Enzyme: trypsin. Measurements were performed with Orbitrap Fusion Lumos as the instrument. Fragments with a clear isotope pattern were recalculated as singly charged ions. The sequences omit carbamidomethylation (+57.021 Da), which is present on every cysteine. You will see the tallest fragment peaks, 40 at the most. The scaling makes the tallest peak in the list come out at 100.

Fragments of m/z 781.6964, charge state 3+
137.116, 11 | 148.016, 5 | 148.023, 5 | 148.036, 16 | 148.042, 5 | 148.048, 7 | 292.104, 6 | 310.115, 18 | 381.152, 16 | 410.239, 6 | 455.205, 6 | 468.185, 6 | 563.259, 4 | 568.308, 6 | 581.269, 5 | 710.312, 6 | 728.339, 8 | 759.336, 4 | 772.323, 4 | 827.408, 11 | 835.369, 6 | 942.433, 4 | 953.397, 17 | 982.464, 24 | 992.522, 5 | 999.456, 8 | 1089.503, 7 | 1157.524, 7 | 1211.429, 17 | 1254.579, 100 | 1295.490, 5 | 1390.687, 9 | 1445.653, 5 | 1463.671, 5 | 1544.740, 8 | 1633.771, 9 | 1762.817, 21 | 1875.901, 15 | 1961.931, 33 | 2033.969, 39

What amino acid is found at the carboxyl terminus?
Arginine (R)

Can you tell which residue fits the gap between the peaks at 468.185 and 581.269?
The distance between the peaks is 113.084, which fits the residue mass of leucine or isoleucine (L/I), 113.084.

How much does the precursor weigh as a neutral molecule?
2342.067 Da = 3 × (m/z − 1.00728).

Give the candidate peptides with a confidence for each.
#1 GDHASLENEK(+8.01)PGTGDVCSAPAGR(+10.01) | near certain

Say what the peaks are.
b3-H2O = 292.104; b3 = 310.115; b4 = 381.152; y4 = 410.239; b5 = 468.185; b6-H2O = 563.259; y6 = 568.308; b6 = 581.269; b7 = 710.312; y7 = 728.339; y8 = 827.408; y9 = 942.433; b9 = 953.397; y10 = 999.456; b10 = 1089.503; y12 = 1157.524; y13 = 1254.579; y14 = 1390.687; y16 = 1633.771; y17 = 1762.817; y18 = 1875.901; y20 = 2033.969

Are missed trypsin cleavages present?
Missed sites: 0.

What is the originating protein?
Raftlin (RFTN1, Q14699), residues 195 to 217.

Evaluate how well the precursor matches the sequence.
Expected m/z 781.6965; deviation -0.1 ppm.

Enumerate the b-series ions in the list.
b3, b4, b5, b6, b7, b9 and b10.